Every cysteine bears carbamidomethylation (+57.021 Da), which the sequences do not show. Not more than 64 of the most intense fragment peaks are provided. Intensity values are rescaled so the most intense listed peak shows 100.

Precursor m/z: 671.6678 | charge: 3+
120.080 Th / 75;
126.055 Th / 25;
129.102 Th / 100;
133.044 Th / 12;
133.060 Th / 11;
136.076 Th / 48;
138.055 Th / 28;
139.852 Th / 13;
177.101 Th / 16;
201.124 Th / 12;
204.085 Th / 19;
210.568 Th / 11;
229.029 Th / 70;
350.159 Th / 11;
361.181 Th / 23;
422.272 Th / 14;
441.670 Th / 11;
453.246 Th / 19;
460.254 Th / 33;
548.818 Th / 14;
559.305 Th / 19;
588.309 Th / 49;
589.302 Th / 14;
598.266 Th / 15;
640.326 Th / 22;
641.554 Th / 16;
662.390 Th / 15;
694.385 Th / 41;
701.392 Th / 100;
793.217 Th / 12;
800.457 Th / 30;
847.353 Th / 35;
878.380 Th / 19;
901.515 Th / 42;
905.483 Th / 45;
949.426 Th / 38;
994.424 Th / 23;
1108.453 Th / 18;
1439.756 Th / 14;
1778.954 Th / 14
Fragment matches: Y immonium 136.08, y3 361.18, y4 460.25, y10-H2O++ 559.31, y5 588.31, b13-H2O++ 598.27, y6 701.39, y7 800.46, b10 878.38, y8 901.52, b11 949.43
Suggested sequence: KSSGAGSTSDAYTVIQVGRE (90%)
Modified residues: none
Chemical formula: C83H137N25O33
Precursor error: +0.3 ppm
Explained intensity: 36%
Bond coverage: 8 of 19
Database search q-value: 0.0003
Protein: Rab11 family-interacting protein 5 (RAB11FIP5, Q9BXF6)
Residues: 34-53
Taxon: Homo sapiens
Measured neutral mass: 2011.982 Da
Likely interfering peptide: KVCNQCGFNPNPHLTQV (3+, m/z 671.65): y6 694.39, b7 847.35, y8 905.48, b8 994.42

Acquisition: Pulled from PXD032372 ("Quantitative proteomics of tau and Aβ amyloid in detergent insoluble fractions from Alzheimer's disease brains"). Sample organism: Homo sapiens. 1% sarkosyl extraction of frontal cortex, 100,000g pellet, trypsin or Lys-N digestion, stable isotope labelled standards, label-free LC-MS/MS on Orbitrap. Experimental condition: material: frontal cortex; clinical group: Alzheimer's disease. The digest was prepared with Lys-N. MS2 spectra: HCD, acquired on Orbitrap Eclipse.